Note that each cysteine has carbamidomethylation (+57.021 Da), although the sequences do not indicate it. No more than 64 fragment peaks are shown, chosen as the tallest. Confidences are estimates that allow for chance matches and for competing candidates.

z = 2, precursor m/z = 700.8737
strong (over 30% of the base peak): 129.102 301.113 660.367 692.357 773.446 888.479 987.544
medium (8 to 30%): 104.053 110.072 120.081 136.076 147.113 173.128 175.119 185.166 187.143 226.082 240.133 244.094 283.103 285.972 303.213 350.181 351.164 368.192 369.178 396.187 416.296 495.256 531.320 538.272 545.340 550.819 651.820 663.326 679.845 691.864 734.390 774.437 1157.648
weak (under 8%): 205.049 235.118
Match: ENGLVDLEDLKR
Probability correct: 99%
Molecular formula: C59H101N17O22 | Calculated monoisotopic mass: 1399.7307 Da | Error: +1.5 ppm | Explained intensity: 59% | Backbone bonds with an ion: 10 of 11 | Protein match: Probable glycine dehydrogenase (decarboxylating) subunit 2 (gcvPB, A0ABM5LYY3) | Measured neutral mass: 1399.733 Da | Stretches of unproven order: E1-N2
Peak labels:
- y_1, 175.119
- b_2-H2O, 226.082
- b_2, 244.094
- b_3-H2O, 283.103
- b_3, 301.113
- y_2, 303.213
- b_4-H2O, 396.187
- y_3, 416.296
- b_5-H2O, 495.256
- y_4, 531.320
- y_9++, 550.819
- y_5, 660.367
- precursor-H2O++, 691.864
- precursor-NH3++, 692.357
- y_6, 773.446
- y_7, 888.479
- y_8, 987.544
- y_10, 1157.648

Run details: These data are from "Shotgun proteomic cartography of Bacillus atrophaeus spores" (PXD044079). Sample origin: Bacillus atrophaeus ATCC 9372. Shotgun proteomics was used to catalogue the proteome of Bacillus atrophaeus spores, a biological indicator used to test decontamination procedures. Four spore protein samples were analysed. Conditions of this sample: strain: ATCC 9372; material: spores; extract: SDS-PAGE single band, trypsin digest. Digestion enzyme: trypsin. Instrument = Q Exactive HF.